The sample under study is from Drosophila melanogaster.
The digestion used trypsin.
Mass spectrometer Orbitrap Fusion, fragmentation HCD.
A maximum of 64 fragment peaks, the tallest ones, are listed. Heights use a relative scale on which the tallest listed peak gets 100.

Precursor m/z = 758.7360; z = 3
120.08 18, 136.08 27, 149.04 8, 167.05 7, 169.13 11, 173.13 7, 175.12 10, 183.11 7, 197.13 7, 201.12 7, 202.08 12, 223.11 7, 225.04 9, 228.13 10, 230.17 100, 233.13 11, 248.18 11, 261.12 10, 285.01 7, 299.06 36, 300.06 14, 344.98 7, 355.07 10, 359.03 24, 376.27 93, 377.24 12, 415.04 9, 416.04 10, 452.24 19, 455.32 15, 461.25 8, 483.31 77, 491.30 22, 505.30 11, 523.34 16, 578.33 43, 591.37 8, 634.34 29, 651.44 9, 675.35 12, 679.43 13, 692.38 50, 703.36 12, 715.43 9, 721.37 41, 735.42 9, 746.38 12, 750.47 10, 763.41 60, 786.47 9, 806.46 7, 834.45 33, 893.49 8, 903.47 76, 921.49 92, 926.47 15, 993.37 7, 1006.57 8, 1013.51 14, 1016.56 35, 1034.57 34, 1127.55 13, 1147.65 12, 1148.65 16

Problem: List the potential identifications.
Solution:
1. [TMT6plex]-FQESLSIINSYANSDK[TMT6plex] (99%)

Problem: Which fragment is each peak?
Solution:
230.17  cleaved tag
376.27  y1+
921.49  b6+
903.47  b6-H2O+
763.41  y5+
692.38  y4+
578.33  y3+
721.37  b4+
1016.56  b7-H2O+
1034.57  b7+
834.45  b5+
634.34  b3+
136.08  Imm-Y
491.30  y2+
120.08  Imm-F
1148.65  b8+ M+1
926.47  y6+
1013.51  y7+
1127.55  y8+
703.36  b4-H2O+
746.38  y5-NH3+
202.08  int(NS)
675.35  y4-NH3+
377.24  b1+
1147.65  b8+
505.30  b2+
228.13  int(IN)
1006.57  a7+
893.49  a6+
201.12  int(SL)
806.46  a5+
173.13  int(SL-CO)
183.11  int(SL-H2O)

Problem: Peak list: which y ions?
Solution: y1, y2, y3, y4, y5, y6, y7 and y8.

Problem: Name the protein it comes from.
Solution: Zizimin, isoform K (Ziz, M9PCG3), residues 1749 to 1764.

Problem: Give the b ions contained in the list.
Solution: b1, b2, b3, b4, b5, b6, b7 and b8.